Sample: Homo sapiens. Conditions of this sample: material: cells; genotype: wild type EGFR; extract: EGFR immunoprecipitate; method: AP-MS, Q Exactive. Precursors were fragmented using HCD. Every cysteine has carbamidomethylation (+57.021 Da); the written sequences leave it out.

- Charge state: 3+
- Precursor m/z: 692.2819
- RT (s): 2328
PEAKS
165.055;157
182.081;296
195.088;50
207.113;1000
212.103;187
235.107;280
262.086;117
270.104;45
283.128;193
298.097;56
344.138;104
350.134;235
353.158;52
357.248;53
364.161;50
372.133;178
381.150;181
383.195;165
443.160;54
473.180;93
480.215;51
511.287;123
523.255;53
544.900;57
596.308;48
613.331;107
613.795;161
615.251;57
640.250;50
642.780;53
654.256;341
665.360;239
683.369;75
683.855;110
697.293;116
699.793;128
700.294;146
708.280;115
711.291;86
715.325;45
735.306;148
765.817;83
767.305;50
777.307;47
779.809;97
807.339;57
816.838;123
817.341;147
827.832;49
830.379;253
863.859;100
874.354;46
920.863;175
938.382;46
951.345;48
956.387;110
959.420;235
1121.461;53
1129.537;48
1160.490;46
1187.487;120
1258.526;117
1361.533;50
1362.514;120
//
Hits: {"YADAGHVCHLCHPNCTY": "very strong"}
Precursor error: -0.2 ppm; Bonds covered: 12 of 16; From protein: Epidermal growth factor receptor (EGFR, P00533); Protein positions: 610-626; Organism: Homo sapiens; Measured neutral mass: 2073.824 Da
Peak labels: 182.081 (y1); 207.113 (a2); 235.107 (b2); 283.128 (y2); 350.134 (b3); 372.133 (PNC internal); 381.150 (DAGH internal); 443.160 (y3); 473.180 (PNCT internal); 615.251 (b6); 654.256 (y5); 711.291 (b12²⁺); 816.838 (b14²⁺); 817.341 (b14²⁺+i); 827.832 (y13²⁺); 874.354 (b8); 920.863 (y15²⁺); 938.382 (b16-H2O²⁺); 951.345 (y7); 956.387 (y16²⁺); 1361.533 (y10)